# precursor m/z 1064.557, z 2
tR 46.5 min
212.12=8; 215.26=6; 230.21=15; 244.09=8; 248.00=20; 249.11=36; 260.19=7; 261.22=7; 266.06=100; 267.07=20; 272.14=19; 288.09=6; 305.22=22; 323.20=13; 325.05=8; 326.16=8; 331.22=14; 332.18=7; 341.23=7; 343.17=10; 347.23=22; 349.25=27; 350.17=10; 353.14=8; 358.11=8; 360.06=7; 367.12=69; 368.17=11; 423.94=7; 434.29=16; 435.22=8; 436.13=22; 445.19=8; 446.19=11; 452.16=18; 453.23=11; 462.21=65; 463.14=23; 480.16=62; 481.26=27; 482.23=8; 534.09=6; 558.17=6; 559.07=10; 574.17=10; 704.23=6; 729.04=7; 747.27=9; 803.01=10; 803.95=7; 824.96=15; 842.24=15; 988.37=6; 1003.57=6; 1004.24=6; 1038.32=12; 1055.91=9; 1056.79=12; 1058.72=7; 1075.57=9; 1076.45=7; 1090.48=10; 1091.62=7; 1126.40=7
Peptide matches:
- HQTIPGISGFSSLNDQVSLK, 50%
- HQTIPGISGFSSLNDQVSIK, 50%
I/L variants: identical fragment masses.
Neutral mass: 2127.099 Da
Annotated peaks (best match): 260.19 [y2], 347.23 [y3], 446.19 [y4], 574.17 [y5], 1003.57 [y9], 1090.48 [y10], 824.96 [y16²⁺], 266.06 [b2], 367.12 [b3], 480.16 [b4], 747.27 [b7], 1038.32 [b10], 248.00 [b2-H2O], 249.11 [b2-NH3], 462.21 [b4-H2O], 452.16 [a4], 368.17 [b3 isotope], 481.26 [b4 isotope], 1091.62 [y10 isotope]

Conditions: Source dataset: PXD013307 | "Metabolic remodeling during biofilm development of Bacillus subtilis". The sample comes from Bacillus subtilis subsp. subtilis NCIB 3610 = ATCC 6051 = DSM 10. Sample conditions: strain: NCIB 3610; material: pellicle biofilm cells; time: 32 h. The enzyme used for digestion was trypsin. Precursor fragmentation: HCD. Fragments were measured at unit resolution, so match them within 0.5 m/z.